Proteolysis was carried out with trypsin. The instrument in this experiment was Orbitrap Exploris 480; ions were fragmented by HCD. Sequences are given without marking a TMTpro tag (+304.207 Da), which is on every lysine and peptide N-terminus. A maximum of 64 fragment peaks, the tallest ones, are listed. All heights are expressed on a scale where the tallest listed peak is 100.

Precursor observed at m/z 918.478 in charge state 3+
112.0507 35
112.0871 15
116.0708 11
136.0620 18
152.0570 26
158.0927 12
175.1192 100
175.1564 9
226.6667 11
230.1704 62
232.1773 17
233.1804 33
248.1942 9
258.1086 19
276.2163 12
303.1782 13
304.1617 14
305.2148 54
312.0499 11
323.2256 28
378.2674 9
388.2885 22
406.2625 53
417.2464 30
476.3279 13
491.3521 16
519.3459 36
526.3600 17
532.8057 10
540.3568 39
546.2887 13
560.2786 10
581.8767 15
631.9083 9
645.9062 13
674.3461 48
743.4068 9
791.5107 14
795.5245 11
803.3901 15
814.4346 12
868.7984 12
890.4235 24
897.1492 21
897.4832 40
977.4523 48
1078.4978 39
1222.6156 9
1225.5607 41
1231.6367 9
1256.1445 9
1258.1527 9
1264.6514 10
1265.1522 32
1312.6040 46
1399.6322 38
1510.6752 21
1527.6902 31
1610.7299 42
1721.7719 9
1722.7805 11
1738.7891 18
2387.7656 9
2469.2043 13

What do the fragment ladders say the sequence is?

Precursor m/z = 918.478, charge = 3+, neutral mass = 2752.412 Da.

For the y series, read from the C-terminus and start from water plus a proton (19.018):
y1 175.1192: +156.1014 = R
y2 304.1617: +129.0425 = E
y3 417.2464: +113.0847 = L/I
y4 546.2887: +129.0423 = E
y5 674.3461: +128.0574 = Q
y6 803.3901: +129.0440 = E
y7 890.4235: +87.0334 = S
y8 977.4523: +87.0288 = S
y9 1078.4978: +101.0455 = T
y10 1225.5607: +147.0629 = F
y11 1312.6040: +87.0433 = S
y12 1399.6322: +87.0282 = S
y13 1527.6902: +128.0580 = Q
From the last y ion to the whole peptide (MH+): 1225.73 = a stretch of undetermined residues

In the b series, reading runs from the N-terminus and begins at a proton (1.007):
b1 406.2625: +405.2552 = T with the terminal +304.21
b2 519.3459: +113.0834 = L/I

The complement of y 1527.6902 lies 707.39 from b 519.3459: a stretch of undetermined residues

These singly charged ions give only part of the sequence: TL[gap 707.39]QSSFTSSEQELER. Each L may be isoleucine.

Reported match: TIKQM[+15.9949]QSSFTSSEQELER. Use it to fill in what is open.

The gap of 707.39 is K[+304.2071]QM[+15.9949], calculated 707.396.
Its calculated mass is 2752.420 Da, and the precursor gives 2752.412.

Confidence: 0.99
Peak labels:
175.1192	y1
304.1617	y2
417.2464	y3
546.2887	y4
674.3461	y5
803.3901	y6
890.4235	y7
977.4523	y8
1078.4978	y9
1225.5607	y10
1312.6040	y11
1399.6322	y12
1527.6902	y13
406.2625	b1
519.3459	b2
476.3279	b3^2
540.3568	b4^2
158.0927	y1-NH3
1510.6752	y13-NH3
1610.7299	y14-CH4SO
1738.7891	y15-CH4SO
378.2674	a1
491.3521	a2
897.1492	prec-CH4SO^3
258.1086	internal EQ
112.0871	Imm-R-NH3
305.2148	whole tag
897.4832	prec-CH4SO^3+i